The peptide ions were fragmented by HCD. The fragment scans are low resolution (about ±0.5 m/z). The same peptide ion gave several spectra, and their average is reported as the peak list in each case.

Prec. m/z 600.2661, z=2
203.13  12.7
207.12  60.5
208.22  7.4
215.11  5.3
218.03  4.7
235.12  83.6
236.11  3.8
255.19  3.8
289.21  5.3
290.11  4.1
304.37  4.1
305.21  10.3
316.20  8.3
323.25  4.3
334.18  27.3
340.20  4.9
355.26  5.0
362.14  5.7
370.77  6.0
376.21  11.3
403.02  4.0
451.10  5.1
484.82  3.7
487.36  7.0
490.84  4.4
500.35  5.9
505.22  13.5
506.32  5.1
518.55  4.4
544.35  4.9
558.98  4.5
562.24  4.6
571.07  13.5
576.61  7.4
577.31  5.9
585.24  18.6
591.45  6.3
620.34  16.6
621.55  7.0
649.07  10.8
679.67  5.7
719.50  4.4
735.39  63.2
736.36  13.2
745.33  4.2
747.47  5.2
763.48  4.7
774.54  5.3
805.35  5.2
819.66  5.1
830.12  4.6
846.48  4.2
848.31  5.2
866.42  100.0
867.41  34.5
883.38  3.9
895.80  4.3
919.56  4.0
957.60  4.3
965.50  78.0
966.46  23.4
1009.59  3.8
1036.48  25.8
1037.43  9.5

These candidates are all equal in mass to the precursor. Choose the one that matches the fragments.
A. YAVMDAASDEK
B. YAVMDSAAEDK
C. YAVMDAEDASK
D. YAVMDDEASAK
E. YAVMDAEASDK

Chosen: D (YAVMDDEASAK). Matching the b and y ions to the spectrum gives 8 for A, 8 for B, 11 for C, 13 for D and 8 for E.

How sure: 0.99
Annotation:
* 207.12 = a2
* 235.12 = b2
* 305.21 = y3
* 316.20 = b3-H2O
* 334.18 = b3
* 376.21 = y4
* 487.36 = y5-H2O
* 505.22 = y5
* 506.32 = y5 13C
* 562.24 = b5-H2O
* 620.34 = y6
* 735.39 = y7
* 736.36 = y7 13C
* 848.31 = y8-H2O
* 866.42 = y8
* 867.41 = y8 13C
* 965.50 = y9
* 966.46 = y9 13C
* 1036.48 = y10
* 1037.43 = y10 13C